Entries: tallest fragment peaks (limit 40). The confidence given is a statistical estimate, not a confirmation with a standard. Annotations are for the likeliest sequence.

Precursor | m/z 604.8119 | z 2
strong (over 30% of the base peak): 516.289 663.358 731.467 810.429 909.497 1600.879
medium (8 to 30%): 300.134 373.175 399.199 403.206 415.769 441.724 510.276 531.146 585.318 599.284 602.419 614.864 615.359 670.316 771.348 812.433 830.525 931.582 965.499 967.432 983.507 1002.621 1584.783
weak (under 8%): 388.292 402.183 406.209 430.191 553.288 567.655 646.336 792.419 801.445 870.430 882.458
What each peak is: y3 +NNR = 403.206 | y4 +I = 516.289 | y5 +F = 663.358 | y6 +F = 810.429 | y7 +V = 909.497 | b3 +NGQ = 300.134 | b4 +V = 399.199 | y5-NH3 = 646.336
Ranking:
1. NGQVFFINNR (prob. 0.99)
PTMs: none
Share of listed intensity explained: 41%
Bonds covered: 5 of 9
Taxon: Flavobacterium johnsoniae
Measured neutral mass: 1207.609 Da
Probable second peptide in the scan: IVKEDPEATVETIIKK (3+, m/z 605.02): y3 = 388.292 | y6 = 731.467 | b8 = 882.458 | y8 = 931.582 | b9 = 983.507 | y9 = 1002.621 | y14 = 1600.879

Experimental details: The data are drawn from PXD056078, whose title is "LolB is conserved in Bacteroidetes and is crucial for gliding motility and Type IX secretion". The sample under study is from Flavobacterium johnsoniae. Protein digestion was performed with trypsin. Recorded on timsTOF Pro.